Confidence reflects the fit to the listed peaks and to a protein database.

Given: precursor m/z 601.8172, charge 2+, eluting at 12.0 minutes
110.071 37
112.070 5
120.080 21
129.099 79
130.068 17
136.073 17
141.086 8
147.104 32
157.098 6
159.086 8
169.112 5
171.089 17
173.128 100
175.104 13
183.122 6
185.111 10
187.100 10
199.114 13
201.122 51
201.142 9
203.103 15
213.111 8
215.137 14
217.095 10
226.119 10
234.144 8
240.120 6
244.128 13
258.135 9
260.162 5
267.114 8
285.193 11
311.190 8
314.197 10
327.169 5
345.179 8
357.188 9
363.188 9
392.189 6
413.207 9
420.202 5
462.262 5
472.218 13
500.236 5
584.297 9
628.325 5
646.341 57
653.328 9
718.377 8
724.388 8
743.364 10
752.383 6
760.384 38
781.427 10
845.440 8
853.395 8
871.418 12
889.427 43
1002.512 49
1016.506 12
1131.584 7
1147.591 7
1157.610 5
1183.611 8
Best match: SIIENPSVESK (secure)
Modifications: none
Share of listed intensity explained: 40%
Bonds covered: 6 of 10
Neutral mass: 1201.620 Da
Ion assignments: 234.144 (y2 +SK); 363.188 (y3 +E); 646.341 (y6 +PSV); 760.384 (y7 +N); 889.427 (y8 +E); 1002.512 (y9 +I); 201.122 (b2 +SI); 345.179 (y3-H2O); 628.325 (y6-H2O); 743.364 (y7-NH3); 871.418 (y8-H2O); 173.128 (a2); 500.236 (int. PSVES)

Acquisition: Digest: trypsin.